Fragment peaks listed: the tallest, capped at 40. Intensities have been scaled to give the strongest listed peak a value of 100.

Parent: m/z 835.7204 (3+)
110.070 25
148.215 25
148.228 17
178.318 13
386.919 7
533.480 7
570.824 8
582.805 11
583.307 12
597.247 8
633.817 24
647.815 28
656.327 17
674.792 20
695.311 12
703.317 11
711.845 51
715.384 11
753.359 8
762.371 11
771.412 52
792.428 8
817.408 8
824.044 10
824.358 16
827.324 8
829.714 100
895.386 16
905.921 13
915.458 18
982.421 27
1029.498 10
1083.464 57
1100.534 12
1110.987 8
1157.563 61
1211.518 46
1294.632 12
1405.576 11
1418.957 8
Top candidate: RQPYAVAENAGHQTSAESW[Dioxidation]GTGR
Estimated confidence: 0.80
Measured neutral mass: 2504.139 Da
Fragment ions:
- 110.070: immonium H
- 597.247: y(11)-H2O++
- 647.815: b(12)++
- 674.792: y(12)++
- 695.311: y(6)
- 703.317: y(13)++
- 711.845: b(13)++
- 715.384: b(6)
- 753.359: b(14)-H2O++
- 762.371: b(14)++
- 824.358: y(7)
- 829.714: parent-H2O+++
- 895.386: y(8)
- 905.921: b(17)++
- 915.458: b(8)
- 982.421: y(9)
- 1029.498: b(9)
- 1083.464: y(10)
- 1100.534: b(10)
- 1110.987: y(21)++
- 1157.563: b(11)
- 1211.518: y(11)
- 1294.632: b(12)
- 1405.576: y(13)

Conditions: The study covers Yarrowia lipolytica and Rhodotorula toruloides. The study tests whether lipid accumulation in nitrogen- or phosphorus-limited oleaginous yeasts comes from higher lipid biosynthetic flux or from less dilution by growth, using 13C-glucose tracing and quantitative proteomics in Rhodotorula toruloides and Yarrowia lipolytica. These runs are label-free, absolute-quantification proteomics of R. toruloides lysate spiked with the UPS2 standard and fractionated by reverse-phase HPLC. Digested with trypsin. MS2 fragmentation method: HCD.